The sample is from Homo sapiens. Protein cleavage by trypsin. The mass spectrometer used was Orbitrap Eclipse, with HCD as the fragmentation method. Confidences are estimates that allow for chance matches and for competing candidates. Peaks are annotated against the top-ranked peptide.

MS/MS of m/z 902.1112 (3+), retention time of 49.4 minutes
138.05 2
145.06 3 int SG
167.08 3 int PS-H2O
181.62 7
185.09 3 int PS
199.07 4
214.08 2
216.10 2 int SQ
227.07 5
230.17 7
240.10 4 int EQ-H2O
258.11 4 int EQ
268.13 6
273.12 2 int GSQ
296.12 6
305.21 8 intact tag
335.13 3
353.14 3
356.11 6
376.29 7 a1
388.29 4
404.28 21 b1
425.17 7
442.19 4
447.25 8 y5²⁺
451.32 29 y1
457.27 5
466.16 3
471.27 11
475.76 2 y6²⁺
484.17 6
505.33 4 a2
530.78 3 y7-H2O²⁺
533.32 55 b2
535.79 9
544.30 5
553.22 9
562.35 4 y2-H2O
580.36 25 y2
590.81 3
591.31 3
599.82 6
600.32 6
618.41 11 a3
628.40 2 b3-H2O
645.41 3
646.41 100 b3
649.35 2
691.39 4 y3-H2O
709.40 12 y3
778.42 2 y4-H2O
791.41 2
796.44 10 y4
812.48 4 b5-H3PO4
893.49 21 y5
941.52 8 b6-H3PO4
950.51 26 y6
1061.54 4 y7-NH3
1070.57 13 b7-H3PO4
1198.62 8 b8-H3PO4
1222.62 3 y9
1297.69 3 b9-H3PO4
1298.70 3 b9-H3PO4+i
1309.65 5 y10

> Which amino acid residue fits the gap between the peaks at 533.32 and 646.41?
The gap is 113.09, which matches leucine or isoleucine (L/I), residue mass 113.08.

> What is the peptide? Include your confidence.
[TMTpro]-VELPS[Phospho]EEQVSGSQGPSEEK[TMTpro]
Assignment confidence: 0.99
Lower-ranked matches: none close

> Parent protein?
A-kinase anchor protein 12 (AKAP12, Q02952), residues 377 to 395.

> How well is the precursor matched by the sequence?
Calculated m/z: 902.1119; error: -0.7 ppm.